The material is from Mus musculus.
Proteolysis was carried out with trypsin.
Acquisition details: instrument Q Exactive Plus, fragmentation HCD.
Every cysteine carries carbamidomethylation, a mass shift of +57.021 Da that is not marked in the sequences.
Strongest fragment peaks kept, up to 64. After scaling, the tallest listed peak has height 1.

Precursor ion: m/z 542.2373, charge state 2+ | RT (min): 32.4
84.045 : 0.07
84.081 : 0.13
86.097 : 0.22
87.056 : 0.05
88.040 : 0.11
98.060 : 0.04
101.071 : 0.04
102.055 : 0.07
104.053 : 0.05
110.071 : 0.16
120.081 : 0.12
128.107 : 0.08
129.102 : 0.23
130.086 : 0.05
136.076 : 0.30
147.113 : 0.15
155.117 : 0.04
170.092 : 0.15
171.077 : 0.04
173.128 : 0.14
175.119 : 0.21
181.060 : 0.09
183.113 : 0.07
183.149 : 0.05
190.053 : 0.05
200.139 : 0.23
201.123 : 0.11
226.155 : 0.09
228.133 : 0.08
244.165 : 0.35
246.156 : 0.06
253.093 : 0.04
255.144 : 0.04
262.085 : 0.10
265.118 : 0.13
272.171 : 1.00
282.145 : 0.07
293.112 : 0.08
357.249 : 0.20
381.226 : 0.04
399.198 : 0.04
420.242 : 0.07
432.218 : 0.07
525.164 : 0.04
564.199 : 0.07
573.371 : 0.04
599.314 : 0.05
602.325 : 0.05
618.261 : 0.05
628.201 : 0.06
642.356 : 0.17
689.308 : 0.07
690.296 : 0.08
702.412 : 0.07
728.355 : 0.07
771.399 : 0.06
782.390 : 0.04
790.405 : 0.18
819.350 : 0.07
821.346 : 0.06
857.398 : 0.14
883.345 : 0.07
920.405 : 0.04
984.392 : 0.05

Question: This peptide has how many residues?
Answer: A total of 9 residues.

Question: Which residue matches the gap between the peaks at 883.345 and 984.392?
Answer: Gap 101.047: threonine (T), residue mass 101.048.

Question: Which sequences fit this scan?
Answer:
1) VTDFM[+15.9949]DDPK, firm

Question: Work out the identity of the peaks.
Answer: 84.081 -> immonium K-NH3 | 88.040 -> immonium D | 104.053 -> immonium M | 120.081 -> immonium F | 129.102 -> y1-H2O | 130.086 -> y1-NH3 | 147.113 -> y1 | 173.128 -> a2 | 183.113 -> b2-H2O | 201.123 -> b2 | 226.155 -> y2-H2O | 244.165 -> y2 | 819.350 -> y7-CH4SO | 883.345 -> y7 | 984.392 -> y8

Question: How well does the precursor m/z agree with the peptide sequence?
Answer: The m/z calculates to 542.2368, so the error is +0.9 ppm.